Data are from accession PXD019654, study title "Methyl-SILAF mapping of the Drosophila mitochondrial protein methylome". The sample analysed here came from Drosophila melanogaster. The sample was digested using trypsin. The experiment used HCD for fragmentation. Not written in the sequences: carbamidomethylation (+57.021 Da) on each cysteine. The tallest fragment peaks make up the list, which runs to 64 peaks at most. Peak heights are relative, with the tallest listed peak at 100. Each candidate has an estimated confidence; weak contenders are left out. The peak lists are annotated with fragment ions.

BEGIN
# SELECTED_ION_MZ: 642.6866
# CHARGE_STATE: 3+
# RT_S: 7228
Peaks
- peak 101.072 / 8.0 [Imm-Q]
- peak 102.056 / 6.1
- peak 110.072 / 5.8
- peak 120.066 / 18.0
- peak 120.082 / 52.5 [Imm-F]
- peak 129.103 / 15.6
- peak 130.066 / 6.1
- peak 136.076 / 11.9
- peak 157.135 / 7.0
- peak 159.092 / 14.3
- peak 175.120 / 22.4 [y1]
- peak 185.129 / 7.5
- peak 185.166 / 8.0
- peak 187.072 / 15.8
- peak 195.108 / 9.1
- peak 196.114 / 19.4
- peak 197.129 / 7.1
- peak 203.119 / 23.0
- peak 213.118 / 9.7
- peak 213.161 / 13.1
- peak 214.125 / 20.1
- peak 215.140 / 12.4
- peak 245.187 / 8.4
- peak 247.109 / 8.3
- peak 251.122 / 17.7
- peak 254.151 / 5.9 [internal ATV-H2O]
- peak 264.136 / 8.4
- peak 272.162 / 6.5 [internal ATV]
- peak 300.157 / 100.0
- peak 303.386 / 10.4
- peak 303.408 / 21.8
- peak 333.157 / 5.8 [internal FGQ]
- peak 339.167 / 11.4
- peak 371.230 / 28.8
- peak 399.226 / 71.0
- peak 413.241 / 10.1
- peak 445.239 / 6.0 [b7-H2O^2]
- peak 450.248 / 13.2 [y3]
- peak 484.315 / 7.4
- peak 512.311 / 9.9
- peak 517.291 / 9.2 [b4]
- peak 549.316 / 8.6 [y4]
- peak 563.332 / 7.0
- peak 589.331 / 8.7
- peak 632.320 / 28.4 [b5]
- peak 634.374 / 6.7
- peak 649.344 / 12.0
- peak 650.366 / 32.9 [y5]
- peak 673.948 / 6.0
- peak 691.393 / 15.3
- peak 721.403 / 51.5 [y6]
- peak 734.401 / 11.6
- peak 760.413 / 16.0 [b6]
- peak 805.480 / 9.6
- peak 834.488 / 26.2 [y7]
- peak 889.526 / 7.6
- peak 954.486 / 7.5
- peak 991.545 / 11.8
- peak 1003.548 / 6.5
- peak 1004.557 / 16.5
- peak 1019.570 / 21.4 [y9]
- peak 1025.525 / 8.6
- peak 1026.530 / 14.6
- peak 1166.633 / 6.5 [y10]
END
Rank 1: RVNFDKFGQLATVFQR
How sure: firm, 99%
Mods: none; Formula: C88H136N26O23; Calculated monoisotopic mass: 1925.0272 Da; Precursor error: +5.6 ppm; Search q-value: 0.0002; Source protein: Acetyl-CoA acetyltransferase 1, isoform A (Acat1, Q9W3N9); Location: 241-256; Protein's organism: Drosophila melanogaster; Stretches of unproven order: R1-F4, G8-Q9, F14-Q15